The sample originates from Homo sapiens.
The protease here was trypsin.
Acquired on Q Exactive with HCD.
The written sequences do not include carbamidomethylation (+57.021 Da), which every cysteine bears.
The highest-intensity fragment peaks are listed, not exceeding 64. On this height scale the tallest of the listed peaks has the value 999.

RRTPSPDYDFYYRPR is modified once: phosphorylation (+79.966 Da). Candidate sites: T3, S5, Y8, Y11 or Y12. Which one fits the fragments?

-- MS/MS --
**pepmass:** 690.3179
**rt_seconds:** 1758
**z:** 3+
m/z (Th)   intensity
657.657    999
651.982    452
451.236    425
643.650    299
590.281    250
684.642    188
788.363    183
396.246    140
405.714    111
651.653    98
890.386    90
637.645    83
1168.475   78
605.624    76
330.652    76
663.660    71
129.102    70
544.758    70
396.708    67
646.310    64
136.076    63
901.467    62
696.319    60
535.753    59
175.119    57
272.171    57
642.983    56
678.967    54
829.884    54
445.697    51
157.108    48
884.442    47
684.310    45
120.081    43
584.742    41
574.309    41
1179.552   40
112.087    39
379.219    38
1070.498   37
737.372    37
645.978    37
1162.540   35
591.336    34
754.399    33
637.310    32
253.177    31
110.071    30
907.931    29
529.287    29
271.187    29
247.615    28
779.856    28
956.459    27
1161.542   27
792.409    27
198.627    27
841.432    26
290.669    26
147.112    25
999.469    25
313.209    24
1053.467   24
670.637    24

RRT[Phospho]PSPDYDFYYRPR, modified at T3. Fits T3, not S5: b(3)^2+ at 247.615 and y(12)^2+ at 788.363. The signal assigned to y(8)^2+ at 590.281, y(10)^2+ at 696.319 and y(12)^2+ at 788.363 is compatible with T3 and not with Y8. The site that agrees with y(6)^2+ at 451.236, y(8)^2+ at 590.281 and y(12)^2+ at 788.363 is T3 and not Y11.

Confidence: confident
Fragment assignments:
ion	m/z
parent-98^3+	657.66
y(6)^2+	451.24
y(8)^2+	590.28
parent-17^3+	684.64
y(12)^2+	788.36
b(3)-98	396.25
b(7)	890.39
b(9)	1168.48
b(5)-18^2+	330.65
b(7)-98^2+	396.71
imm(Y)	136.08
y(6)	901.47
y(10)^2+	696.32
b(9)-98^2+	535.75
y(1)	175.12
y(2)	272.17
y(13)-98^2+	829.88
b(7)^2+	445.70
b(2)^2+	157.11
y(6)-17	884.44
parent-18^3+	684.31
imm(F)	120.08
b(9)^2+	584.74
y(4)-17	574.31
y(8)	1179.55
imm(R-17)	112.09
b(9)-98	1070.50
y(5)-17	737.37
y(8)-17	1162.54
y(4)	591.34
y(5)	754.40
y(14)-98^2+	907.93
b(3)^2+	247.62
y(12)-17^2+	779.86
y(8)-18	1161.54
b(7)-98	792.41
b(3)-98^2+	198.63
b(5)-98^2+	290.67
y(7)-17	999.47
b(2)	313.21